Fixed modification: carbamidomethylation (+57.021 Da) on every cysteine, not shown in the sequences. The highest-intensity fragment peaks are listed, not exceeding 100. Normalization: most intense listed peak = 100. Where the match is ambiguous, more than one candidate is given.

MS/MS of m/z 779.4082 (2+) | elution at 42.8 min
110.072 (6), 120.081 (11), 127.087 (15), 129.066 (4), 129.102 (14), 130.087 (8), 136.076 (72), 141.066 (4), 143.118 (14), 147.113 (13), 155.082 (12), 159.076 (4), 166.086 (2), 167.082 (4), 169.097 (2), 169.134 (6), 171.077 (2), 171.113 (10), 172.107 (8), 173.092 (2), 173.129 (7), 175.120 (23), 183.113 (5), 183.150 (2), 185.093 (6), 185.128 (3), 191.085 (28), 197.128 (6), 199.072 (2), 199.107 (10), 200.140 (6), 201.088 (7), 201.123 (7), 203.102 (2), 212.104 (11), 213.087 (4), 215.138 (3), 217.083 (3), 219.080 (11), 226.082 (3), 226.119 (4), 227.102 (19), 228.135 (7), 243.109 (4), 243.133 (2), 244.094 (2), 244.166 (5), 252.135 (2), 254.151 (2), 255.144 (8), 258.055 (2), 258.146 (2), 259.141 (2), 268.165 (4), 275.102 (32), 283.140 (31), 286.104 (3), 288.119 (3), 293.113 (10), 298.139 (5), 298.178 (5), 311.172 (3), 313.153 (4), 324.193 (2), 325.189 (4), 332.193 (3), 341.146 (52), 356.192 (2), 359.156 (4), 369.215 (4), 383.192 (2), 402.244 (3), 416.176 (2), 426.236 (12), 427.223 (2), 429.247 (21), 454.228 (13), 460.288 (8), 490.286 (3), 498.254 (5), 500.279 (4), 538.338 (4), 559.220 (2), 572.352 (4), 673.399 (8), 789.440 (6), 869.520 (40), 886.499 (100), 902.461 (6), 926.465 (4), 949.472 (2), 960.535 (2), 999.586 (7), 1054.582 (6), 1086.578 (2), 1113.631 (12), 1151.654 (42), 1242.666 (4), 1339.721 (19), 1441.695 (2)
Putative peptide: M(ox)APENIPSLEALTR [99%]
PTMs: oxidation on M1; Mass error: +9.6 ppm; Explained intensity: 34%; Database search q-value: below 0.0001; From protein: Surfactant protein C (SFTPC, A0ABI7XYZ6); Position in protein: 135-148; Measured neutral mass: 1556.802 Da
Fragment ions:
155.082 → b2-CH4SO
175.120 → y1
191.085 → a2
219.080 → b2
252.135 → b3-CH4SO
259.141 → y2-NH3
298.139 → int APE
298.178 → int IPS
325.189 → int NIP
341.146 → int PEN
454.228 → int PENI
460.288 → y4
498.254 → int PSLEA
559.220 → b5
789.440 → y7
886.499 → y8
999.586 → y9
1113.631 → y10
1242.666 → y11
1339.721 → y12

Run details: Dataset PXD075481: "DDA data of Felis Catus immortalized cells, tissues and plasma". The sample analysed here came from Felis catus. Proteolytic enzyme: trypsin. Mass spectrometer Q Exactive HF, fragmentation HCD.